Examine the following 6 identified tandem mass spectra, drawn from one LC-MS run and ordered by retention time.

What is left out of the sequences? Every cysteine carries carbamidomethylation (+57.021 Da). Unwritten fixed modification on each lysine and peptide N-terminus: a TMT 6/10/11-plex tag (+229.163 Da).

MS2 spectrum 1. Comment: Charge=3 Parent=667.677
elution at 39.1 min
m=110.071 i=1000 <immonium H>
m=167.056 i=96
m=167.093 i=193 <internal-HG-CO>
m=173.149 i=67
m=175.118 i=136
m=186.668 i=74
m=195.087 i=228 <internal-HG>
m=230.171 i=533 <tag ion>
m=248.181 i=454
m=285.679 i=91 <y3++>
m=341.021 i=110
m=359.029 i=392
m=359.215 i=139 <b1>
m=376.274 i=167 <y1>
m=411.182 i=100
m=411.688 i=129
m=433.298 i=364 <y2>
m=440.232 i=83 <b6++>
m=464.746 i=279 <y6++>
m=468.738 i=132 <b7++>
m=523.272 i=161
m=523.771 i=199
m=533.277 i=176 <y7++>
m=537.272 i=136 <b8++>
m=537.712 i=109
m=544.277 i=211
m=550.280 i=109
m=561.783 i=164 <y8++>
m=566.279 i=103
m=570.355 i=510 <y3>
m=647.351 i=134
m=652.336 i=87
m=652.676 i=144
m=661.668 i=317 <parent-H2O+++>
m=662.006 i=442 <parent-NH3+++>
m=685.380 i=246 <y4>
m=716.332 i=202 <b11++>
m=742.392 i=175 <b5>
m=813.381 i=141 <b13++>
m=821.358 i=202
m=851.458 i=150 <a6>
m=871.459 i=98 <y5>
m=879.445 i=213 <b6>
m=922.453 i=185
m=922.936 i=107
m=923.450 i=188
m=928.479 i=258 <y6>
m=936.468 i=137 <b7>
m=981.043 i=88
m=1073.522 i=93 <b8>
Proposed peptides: {"EQGPTHGHGWDHGK": 0.99}
Cleavages seen: 10 of 13
Observed mass: 2000.009 Da

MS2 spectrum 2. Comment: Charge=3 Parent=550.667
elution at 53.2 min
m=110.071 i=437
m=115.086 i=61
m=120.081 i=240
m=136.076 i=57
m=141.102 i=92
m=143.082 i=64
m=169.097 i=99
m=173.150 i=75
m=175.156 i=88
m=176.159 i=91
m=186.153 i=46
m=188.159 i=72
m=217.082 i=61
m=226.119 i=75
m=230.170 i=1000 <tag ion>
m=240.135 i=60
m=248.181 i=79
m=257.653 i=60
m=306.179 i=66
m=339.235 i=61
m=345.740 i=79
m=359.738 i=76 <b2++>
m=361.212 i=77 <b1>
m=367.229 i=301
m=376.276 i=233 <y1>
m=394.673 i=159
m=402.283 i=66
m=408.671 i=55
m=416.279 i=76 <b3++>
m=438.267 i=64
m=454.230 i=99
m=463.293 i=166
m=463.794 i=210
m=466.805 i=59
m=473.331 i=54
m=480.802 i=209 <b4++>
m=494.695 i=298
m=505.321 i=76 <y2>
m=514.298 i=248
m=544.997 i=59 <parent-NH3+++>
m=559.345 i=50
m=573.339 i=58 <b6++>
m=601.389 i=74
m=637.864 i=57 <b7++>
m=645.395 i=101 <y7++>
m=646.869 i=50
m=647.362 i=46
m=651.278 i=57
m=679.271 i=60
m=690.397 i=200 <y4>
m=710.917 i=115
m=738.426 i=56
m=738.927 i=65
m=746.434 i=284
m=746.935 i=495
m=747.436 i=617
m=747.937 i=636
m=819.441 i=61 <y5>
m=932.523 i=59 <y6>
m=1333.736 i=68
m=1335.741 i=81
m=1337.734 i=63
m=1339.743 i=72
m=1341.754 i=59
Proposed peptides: {"MKLEGQEK": 0.90}
Cleavages seen: 6 of 7
Observed mass: 1648.979 Da

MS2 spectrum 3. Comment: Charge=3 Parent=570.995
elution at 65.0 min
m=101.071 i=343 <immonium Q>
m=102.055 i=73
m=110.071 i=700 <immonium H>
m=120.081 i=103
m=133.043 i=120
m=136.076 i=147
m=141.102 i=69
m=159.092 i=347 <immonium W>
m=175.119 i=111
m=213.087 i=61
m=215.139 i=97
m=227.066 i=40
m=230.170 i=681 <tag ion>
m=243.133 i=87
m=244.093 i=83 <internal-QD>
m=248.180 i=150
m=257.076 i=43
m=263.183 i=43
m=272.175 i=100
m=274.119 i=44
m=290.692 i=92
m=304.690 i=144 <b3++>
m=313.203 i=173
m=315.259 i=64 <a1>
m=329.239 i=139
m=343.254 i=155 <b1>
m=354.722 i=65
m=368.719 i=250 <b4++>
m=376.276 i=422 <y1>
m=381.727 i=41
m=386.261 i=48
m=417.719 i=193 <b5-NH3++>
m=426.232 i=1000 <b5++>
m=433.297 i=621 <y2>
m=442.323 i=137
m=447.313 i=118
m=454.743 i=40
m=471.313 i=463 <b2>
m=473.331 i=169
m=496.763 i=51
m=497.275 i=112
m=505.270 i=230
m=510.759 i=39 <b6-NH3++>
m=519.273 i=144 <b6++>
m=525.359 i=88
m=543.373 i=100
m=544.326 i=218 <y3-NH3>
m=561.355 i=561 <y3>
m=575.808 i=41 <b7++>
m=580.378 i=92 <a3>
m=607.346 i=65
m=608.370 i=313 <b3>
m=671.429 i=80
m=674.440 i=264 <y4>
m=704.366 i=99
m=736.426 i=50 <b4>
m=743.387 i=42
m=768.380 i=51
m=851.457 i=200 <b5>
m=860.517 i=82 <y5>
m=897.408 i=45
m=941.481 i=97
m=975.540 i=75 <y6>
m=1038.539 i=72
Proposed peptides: {"IQHQDWLQGK": 0.99}
Cleavages seen: 9 of 9
Observed mass: 1709.963 Da

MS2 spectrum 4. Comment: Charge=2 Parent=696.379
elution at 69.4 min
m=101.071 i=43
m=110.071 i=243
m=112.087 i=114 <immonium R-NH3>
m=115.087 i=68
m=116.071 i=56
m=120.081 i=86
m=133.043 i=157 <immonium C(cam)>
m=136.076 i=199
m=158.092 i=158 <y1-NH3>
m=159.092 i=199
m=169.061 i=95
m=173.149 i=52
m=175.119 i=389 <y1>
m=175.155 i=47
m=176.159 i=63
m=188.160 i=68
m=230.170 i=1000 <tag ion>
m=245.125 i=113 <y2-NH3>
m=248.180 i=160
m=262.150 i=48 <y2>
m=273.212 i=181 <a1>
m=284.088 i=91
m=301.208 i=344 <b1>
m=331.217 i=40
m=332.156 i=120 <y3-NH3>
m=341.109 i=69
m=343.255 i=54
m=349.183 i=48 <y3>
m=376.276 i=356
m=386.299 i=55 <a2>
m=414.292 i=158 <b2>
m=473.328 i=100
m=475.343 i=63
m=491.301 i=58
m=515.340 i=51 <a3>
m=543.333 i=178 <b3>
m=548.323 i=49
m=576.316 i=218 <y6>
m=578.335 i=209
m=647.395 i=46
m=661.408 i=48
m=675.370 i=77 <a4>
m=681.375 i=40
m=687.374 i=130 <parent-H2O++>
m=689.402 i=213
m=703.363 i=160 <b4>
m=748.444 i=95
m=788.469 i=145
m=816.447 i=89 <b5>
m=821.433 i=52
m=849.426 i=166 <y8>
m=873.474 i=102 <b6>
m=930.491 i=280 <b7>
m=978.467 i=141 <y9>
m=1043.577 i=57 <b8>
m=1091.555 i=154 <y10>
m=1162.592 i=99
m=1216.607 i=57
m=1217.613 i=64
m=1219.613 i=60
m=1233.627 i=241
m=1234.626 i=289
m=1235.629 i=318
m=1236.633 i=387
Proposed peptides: {"ALECIGGISSR": 0.99}
Cleavages seen: 10 of 10
Observed mass: 1390.743 Da

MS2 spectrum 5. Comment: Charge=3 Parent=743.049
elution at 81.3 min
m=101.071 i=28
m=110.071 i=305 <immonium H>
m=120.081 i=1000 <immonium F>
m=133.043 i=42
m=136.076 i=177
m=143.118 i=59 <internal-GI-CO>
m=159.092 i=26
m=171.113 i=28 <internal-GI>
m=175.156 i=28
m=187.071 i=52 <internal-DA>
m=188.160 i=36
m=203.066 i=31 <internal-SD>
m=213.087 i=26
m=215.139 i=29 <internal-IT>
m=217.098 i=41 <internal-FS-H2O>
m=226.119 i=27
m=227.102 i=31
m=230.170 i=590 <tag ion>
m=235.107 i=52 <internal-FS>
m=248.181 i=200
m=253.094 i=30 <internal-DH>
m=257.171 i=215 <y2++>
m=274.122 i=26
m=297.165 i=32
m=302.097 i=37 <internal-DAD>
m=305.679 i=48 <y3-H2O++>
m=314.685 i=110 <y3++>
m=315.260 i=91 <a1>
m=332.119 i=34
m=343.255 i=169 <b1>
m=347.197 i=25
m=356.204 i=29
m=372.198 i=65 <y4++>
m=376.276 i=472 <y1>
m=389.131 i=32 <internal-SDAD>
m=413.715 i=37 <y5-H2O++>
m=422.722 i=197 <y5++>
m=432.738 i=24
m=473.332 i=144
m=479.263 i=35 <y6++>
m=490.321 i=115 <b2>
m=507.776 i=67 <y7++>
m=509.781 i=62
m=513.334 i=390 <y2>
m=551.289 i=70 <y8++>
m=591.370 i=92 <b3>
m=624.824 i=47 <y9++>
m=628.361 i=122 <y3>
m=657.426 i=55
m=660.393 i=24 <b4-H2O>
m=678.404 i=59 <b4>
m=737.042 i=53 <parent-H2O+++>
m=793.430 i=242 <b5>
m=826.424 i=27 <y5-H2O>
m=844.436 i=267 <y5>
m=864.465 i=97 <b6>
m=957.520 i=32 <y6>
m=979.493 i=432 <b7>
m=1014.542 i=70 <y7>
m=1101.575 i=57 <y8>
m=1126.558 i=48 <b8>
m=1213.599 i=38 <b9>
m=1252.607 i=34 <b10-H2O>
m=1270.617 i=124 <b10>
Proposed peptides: {"IFTSDADFSGITDDHK": 0.99}
Cleavages seen: 15 of 15
Observed mass: 2226.125 Da

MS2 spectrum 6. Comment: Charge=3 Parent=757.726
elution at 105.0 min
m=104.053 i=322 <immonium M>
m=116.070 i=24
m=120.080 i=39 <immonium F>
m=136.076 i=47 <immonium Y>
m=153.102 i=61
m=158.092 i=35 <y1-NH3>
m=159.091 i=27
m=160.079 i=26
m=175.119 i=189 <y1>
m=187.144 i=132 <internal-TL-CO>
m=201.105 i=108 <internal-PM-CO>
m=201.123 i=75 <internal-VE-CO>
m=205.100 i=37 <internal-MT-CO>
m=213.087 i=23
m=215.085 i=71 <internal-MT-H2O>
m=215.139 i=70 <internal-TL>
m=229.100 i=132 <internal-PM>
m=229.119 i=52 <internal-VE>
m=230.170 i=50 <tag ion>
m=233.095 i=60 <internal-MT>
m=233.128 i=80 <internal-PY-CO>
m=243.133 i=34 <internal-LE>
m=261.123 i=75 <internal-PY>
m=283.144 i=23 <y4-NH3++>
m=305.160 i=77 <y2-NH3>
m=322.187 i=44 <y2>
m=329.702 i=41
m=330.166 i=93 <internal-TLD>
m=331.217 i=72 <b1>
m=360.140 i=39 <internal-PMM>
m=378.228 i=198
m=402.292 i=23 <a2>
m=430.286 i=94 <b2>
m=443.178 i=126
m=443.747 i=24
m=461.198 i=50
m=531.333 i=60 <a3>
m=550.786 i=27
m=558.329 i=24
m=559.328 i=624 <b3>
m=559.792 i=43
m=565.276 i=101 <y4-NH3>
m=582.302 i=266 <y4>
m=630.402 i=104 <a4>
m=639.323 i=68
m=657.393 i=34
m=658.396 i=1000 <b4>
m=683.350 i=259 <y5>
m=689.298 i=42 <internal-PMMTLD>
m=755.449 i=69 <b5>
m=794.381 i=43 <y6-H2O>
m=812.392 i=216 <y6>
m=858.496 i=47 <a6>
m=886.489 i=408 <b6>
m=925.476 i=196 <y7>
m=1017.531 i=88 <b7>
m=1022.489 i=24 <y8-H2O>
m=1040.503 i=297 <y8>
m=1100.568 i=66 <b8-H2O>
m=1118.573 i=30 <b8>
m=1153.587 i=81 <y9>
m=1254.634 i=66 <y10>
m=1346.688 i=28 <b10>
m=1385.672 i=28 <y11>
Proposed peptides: {"TVEVPMMTLDLETPYFR": 0.99}
Cleavages seen: 15 of 16
Observed mass: 2270.156 Da

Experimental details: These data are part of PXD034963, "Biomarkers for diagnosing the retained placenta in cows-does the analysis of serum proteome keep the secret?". organism=Bos taurus. The sample: material: serum; time: 12-24 h after calving; mixed groups: retained placenta and physiologic puerperium samples plus pooled internal standard. Enzyme: trypsin. Mass spectrometer used: Q Exactive.